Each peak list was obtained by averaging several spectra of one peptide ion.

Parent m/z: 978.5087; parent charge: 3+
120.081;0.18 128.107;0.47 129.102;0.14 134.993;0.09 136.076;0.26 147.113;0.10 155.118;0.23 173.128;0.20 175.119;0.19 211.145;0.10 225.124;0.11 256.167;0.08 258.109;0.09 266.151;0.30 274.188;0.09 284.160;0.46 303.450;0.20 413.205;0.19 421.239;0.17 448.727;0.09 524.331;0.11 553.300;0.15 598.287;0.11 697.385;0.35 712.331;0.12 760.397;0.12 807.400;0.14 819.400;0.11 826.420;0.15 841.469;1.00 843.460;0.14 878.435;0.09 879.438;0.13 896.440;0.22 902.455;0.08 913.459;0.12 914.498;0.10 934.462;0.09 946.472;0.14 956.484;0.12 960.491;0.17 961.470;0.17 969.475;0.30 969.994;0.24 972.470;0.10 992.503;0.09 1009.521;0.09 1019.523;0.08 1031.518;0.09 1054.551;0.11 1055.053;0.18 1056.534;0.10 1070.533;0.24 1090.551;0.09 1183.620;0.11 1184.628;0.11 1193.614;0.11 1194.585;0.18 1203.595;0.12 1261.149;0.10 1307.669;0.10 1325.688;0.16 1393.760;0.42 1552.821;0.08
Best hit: [+43.0058]-LQEGQNIALVSDAGTPLINDPGYHLVR (0.90)
Elemental formula: C128H205N37O42
Theoretical neutral mass: 2932.5043 Da
Cleavages seen: 9 of 26
From protein: Ribosomal RNA small subunit methyltransferase I (rsmI, P67087)
Order not fixed by the main ion series: L1-I7, A8-T15, P16-L17, P21-Y23, H24-L25
Marked peaks: 129.102 a1; 136.076 Y immonium; 175.119 y1; 274.188 y2; 421.239 y7 2+; 524.331 y4; 553.300 int(PLIND); 697.385 y12 2+; 826.420 b7; 841.469 y7; 879.438 b8-H2O; 956.484 y8; 992.503 b9-H2O; 1054.551 y20 2+; 1055.053 y20 2+ iso1; 1070.533 y9; 1183.620 y10; 1184.628 y10 iso1; 1393.760 y12

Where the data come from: Sample source (organism): Escherichia coli. Fragmentation | HCD.